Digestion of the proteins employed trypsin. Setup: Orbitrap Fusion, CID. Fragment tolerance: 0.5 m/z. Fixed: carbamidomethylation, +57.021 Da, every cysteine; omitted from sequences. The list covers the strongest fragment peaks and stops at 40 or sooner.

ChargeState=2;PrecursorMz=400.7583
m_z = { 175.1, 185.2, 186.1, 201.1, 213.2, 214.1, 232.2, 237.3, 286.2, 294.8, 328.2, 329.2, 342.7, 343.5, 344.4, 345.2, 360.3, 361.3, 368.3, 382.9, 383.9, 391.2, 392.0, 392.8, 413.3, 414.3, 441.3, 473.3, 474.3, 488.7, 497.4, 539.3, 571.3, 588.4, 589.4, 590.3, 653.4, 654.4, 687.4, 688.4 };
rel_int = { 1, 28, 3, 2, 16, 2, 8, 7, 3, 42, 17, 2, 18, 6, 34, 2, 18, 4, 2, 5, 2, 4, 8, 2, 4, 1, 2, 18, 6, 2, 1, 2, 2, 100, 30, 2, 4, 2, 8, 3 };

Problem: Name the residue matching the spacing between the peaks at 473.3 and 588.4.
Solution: A residue mass of 115.0, that of aspartate (D), matches the observed gap of 115.1.

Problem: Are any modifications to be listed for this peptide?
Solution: No.

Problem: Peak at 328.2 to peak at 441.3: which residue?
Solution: A residue mass of 113.1, that of leucine or isoleucine (L/I), matches the observed gap of 113.1.

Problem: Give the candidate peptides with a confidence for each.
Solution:
* IVDIKGR | high, 99%

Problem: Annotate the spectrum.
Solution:
a2 185.2
b2 213.2
y2 232.2
y4²⁺ 237.3
y5²⁺ 294.8
b3 328.2
y6²⁺ 344.4
y3 360.3
y3 M+1 361.3
prec-H2O²⁺ 392.0
a4 413.3
b4 441.3
y4 473.3
y4 M+1 474.3
y5 588.4
y5 M+1 589.4
y6 687.4
y6 M+1 688.4

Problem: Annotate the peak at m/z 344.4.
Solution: m/z: 344.4 | Ion: y6²⁺ | Description: the last 6 residues (VDIKGR), charge 2+